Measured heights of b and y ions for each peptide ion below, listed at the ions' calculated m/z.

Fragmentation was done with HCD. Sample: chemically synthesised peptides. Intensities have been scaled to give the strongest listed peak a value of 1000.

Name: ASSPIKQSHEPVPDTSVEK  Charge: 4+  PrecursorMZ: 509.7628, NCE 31
147.113[156] [y1],
159.076[138] [b2],
188.116[6] [y3^2],
231.632[23] [y4^2],
246.108[13] [b3],
276.155[169] [y2],
282.155[49] [y5^2],
343.161[16] [b4],
355.849[17] [b10^3],
375.224[160] [y3],
388.195[773] [y7^2],
388.200[773] [b11^3],
400.219[20] [b8^2],
456.245[26] [b5],
462.256[286] [y4],
468.749[117] [b9^2],
533.270[537] [b10^2],
563.304[409] [y5],
581.796[1000] [b11^2],
597.648[20] [y16^3],
626.658[18] [y17^3],
631.330[637] [b12^2],
655.669[12] [y18^3],
678.330[358] [y6],
712.399[13] [b7],
726.852[8] [y13^2],
737.370[112] [b14^2],
775.383[577] [y7],
790.899[12] [y14^2],
799.431[25] [b8],
847.441[8] [y15^2],
895.968[10] [y16^2],
936.490[32] [b9],
971.504[40] [y9],
1065.532[107] [b10],
1261.654[12] [b12]

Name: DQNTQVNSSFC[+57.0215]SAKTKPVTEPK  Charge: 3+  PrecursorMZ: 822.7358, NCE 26
147.113[21] [y1],
244.093[631] [b2],
244.166[236] [y2],
358.136[151] [b3],
459.183[260] [b4],
474.256[43] [y4],
587.242[65] [b5],
593.346[27] [y11^2],
670.377[139] [y6],
673.361[83] [y12^2],
686.310[125] [b6],
746.895[94] [y13^2],
790.411[109] [y14^2],
833.927[225] [y15^2],
890.949[1000] [y16^2],
899.520[60] [y8],
940.483[896] [y17^2],
1004.512[697] [y18^2],
1027.615[26] [y9],
1055.036[576] [y19^2],
1112.057[695] [y20^2],
1185.684[20] [y11]

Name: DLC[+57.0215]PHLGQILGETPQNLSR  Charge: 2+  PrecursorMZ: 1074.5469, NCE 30
175.119[130] [y1],
229.118[51] [b2],
262.151[119] [y2],
375.235[85] [y3],
389.149[198] [b3],
486.202[29] [b4],
489.278[61] [y4],
617.337[19] [y5],
623.261[661] [b5],
714.389[515] [y6],
736.345[482] [b6],
793.366[139] [b7],
815.437[364] [y7],
831.950[253] [y15^2],
880.476[995] [y16^2],
921.425[285] [b8],
944.480[133] [y8],
960.491[157] [y17^2],
1001.501[629] [y9],
1017.033[152] [y18^2],
1034.509[223] [b9],
1114.585[559] [y10],
1147.593[157] [b10],
1204.614[38] [b11],
1227.669[279] [y11],
1333.657[85] [b12],
1355.728[137] [y12],
1412.749[1000] [y13],
1434.705[57] [b13],
1525.833[361] [y14],
1662.892[55] [y15],
1759.945[78] [y16]

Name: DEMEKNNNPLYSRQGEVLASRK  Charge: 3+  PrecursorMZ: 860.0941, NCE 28
147.113[39] [y1],
245.077[321] [b2],
376.117[160] [b3],
505.160[122] [b4],
615.849[150] [y11^2],
673.436[58] [y6],
697.381[162] [y12^2],
747.298[61] [b6],
796.362[38] [b13^2],
802.449[514] [y14^2],
916.492[386] [y16^2],
973.514[1000] [y17^2],
975.384[51] [b8],
1037.561[352] [y18^2],
1102.083[175] [y19^2],
1167.603[117] [y20^2]

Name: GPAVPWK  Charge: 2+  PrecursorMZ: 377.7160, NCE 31
147.113[202] [y1],
155.081[324] [b2],
226.119[313] [b3],
325.187[35] [b4],
333.192[178] [y2],
349.205[272] [y6^2],
430.245[1000] [y3],
529.313[174] [y4],
600.350[264] [y5]

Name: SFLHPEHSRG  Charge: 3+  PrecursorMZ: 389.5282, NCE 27
235.108[124] [b2],
341.667[240] [y6^2],
410.196[305] [y7^2],
456.231[84] [y4],
466.738[181] [y8^2],
540.273[71] [y9^2],
682.327[1000] [y6]